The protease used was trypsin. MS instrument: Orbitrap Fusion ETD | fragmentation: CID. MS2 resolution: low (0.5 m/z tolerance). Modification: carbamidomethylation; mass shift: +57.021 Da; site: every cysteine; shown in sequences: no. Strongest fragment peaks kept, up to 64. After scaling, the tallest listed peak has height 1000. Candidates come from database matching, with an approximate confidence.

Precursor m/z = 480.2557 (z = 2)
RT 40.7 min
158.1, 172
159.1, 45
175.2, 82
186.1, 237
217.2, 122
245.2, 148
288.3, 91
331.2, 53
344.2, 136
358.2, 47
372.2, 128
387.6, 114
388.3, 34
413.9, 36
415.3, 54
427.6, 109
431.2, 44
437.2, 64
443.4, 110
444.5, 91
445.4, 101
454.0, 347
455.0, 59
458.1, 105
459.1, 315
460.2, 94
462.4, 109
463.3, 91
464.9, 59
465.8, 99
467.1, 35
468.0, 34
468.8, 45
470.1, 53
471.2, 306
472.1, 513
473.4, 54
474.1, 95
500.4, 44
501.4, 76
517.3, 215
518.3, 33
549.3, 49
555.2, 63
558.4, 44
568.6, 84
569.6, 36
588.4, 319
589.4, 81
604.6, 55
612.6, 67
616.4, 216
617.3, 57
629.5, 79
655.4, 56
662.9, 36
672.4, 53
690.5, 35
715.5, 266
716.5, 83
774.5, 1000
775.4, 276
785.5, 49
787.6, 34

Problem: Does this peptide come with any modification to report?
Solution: No modifications to list.

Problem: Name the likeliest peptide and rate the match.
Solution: DQSGLGARR (confident, 98%)

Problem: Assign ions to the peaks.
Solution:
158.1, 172 y1-NH3
159.1, 45 ?
175.2, 82 y1
186.1, 237 ?
217.2, 122 ?
245.2, 148 ?
288.3, 91 ?
331.2, 53 ?
344.2, 136 ?
358.2, 47 ?
372.2, 128 ?
387.6, 114 ?
388.3, 34 b4
413.9, 36 ?
415.3, 54 ?
427.6, 109 ?
431.2, 44 ?
437.2, 64 ?
443.4, 110 ?
444.5, 91 ?
445.4, 101 ?
454.0, 347 ?
455.0, 59 ?
458.1, 105 ?
459.1, 315 y4
460.2, 94 y4 iso1
462.4, 109 ?
463.3, 91 ?
464.9, 59 ?
465.8, 99 ?
467.1, 35 ?
468.0, 34 ?
468.8, 45 ?
470.1, 53 ?
471.2, 306 parent-H2O(2+)
472.1, 513 parent-NH3(2+)
473.4, 54 ?
474.1, 95 ?
500.4, 44 ?
501.4, 76 b5
517.3, 215 ?
518.3, 33 ?
549.3, 49 ?
555.2, 63 ?
558.4, 44 b6
568.6, 84 ?
569.6, 36 ?
588.4, 319 ?
589.4, 81 ?
604.6, 55 ?
612.6, 67 ?
616.4, 216 ?
617.3, 57 ?
629.5, 79 ?
655.4, 56 ?
662.9, 36 ?
672.4, 53 ?
690.5, 35 ?
715.5, 266 ?
716.5, 83 ?
774.5, 1000 ?
775.4, 276 ?
785.5, 49 b8
787.6, 34 ?

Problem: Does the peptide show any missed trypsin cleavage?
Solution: Missed sites: 1, after R8.